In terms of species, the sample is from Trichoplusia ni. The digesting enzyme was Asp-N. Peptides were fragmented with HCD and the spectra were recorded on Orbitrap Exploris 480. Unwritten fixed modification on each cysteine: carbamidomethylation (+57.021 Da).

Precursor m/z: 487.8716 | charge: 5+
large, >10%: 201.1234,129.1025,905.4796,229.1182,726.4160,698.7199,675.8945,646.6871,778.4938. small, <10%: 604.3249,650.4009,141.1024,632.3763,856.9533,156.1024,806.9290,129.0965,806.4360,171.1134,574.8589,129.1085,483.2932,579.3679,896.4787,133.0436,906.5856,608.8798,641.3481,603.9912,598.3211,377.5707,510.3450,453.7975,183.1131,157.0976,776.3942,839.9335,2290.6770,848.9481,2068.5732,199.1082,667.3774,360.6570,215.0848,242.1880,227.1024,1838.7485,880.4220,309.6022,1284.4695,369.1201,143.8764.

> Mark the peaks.
201.1234,a2
129.1025,internal GV-CO
905.4796,y15^2
229.1182,b2
726.4160,y12^2
698.7199,y18^3
675.8945,y11^2
646.6871,y16^3
778.4938,y6
650.4009,y5
632.3763,y10^2
856.9533,y14^2
806.4360,y13^2
171.1134,internal LG
574.8589,y9^2
579.3679,y4
896.4787,y15-H2O^2
133.0436,immonium C(cam)
906.5856,y7
603.9912,y15^3
510.3450,y8^2
453.7975,y7^2
157.0976,internal GV
199.1082,internal PT
667.3774,y11-NH3^2
242.1880,y2-H2O

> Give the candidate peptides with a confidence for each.
DILGVKPTCTSDELKKAYRKL - confident, 99%

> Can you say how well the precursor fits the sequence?
A theoretical m/z of 487.8724 puts the error at -1.5 ppm.

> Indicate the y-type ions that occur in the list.
y4, y5, y6, y7, y8, y9, y10, y11, y12, y13, y14, y15, y16 and y18.